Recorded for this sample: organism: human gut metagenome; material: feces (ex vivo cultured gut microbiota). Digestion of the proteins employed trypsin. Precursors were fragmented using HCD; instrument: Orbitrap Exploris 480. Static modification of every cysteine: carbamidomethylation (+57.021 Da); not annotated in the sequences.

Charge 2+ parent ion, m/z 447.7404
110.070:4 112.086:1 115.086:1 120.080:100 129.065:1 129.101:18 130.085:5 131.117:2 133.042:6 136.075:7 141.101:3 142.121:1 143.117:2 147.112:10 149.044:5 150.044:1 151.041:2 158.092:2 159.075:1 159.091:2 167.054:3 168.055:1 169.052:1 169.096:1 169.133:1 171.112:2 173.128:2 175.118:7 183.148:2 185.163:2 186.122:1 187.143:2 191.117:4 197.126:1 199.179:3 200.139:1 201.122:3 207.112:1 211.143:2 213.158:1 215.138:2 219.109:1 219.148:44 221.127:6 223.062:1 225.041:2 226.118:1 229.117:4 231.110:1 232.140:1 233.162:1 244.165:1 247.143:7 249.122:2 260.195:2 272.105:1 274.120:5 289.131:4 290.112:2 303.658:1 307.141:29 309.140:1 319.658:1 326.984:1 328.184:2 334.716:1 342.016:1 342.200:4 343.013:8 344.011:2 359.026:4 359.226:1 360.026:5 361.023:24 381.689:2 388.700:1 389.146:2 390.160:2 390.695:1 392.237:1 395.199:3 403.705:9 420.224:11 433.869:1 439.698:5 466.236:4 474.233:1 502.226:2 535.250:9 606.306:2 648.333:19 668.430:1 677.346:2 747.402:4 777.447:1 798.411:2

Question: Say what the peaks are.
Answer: 147.112 (y1+ +K); 307.141 (y2+ +C); 420.224 (y3+ +I); 535.250 (y4+ +D); 648.333 (y5+ +L); 747.402 (y6+ +V); 247.143 (b2+ +FV); 129.101 (y1-H2O+); 130.085 (y1-NH3+); 289.131 (y2-H2O+); 290.112 (y2-NH3+); 219.148 (a2+); 185.163 (internal VL-CO); 201.122 (internal LD-CO); 213.158 (internal VL); 229.117 (internal LD); 274.120 (internal IC); 328.184 (internal VLD); 342.200 (internal LDI); 389.146 (internal DIC); 502.226 (internal LDIC); 120.080 (imm. F); 133.042 (imm. C(cam))

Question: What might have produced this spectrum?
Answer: FVLDICK, near certain, 99%